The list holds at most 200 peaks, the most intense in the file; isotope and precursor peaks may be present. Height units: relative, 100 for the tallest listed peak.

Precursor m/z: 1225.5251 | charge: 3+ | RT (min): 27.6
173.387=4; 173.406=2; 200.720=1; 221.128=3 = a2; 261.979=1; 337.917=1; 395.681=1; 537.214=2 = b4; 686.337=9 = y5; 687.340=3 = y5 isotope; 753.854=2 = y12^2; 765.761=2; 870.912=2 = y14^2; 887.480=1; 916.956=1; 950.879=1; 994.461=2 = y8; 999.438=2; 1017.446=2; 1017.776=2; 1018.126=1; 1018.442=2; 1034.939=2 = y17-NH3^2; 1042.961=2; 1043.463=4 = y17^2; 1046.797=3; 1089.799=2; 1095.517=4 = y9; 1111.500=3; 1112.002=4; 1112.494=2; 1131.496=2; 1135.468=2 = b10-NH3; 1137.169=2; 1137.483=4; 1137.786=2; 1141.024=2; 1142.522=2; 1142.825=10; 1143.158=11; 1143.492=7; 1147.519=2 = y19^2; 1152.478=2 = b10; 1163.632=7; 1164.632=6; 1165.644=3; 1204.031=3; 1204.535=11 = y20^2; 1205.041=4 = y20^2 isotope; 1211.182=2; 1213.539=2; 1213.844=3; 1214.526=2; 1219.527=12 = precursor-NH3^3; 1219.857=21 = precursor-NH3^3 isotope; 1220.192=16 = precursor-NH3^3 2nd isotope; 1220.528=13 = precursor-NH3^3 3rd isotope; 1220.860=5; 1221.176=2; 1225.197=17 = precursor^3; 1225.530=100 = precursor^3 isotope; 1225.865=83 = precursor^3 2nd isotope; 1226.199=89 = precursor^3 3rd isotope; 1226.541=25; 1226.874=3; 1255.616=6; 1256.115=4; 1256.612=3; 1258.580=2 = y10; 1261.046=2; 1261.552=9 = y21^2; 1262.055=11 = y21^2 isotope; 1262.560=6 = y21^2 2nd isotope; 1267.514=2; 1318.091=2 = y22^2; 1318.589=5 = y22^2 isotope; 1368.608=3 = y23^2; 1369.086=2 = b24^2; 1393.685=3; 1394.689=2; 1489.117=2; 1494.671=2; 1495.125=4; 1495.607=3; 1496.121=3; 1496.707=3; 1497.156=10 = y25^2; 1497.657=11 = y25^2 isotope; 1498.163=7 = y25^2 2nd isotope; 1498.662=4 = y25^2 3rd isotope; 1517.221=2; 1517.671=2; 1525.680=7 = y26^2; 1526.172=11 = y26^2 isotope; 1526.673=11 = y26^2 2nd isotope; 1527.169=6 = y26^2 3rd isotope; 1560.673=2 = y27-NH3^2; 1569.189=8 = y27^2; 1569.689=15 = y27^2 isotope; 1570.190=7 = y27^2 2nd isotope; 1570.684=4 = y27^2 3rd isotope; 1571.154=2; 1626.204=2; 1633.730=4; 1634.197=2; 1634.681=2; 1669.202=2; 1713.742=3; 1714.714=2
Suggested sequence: TFC(+57.02)QSGPC(+57.02)TINNAHN(+0.98)TESFTFYTGNHPHNYR with an M+1 precursor
P(correct): 85%
Also possible: something else (prob. 15%)
Calculated monoisotopic mass: 3672.5535 Da; Intensity explained: 72%; Bond coverage: 16 of 30; Source protein: Uncharacterized protein (FEAC_24950, A0A0D8FU75); Protein positions: 163-193; Species: Ferrimicrobium acidiphilum; Measured neutral mass: 3673.553 Da (M+1 peak); Order not shown by the fragments: T1-Q4, P7-C8, A13-H14, N15-E17, S18-F19, T20-F21, N25-H26, P27-R31

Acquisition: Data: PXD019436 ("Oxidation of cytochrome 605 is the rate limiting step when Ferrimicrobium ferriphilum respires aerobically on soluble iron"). Organism: Ferrimicrobium acidiphilum DSM 19497. Protease for the digest: trypsin. Setup: Orbitrap Fusion, HCD.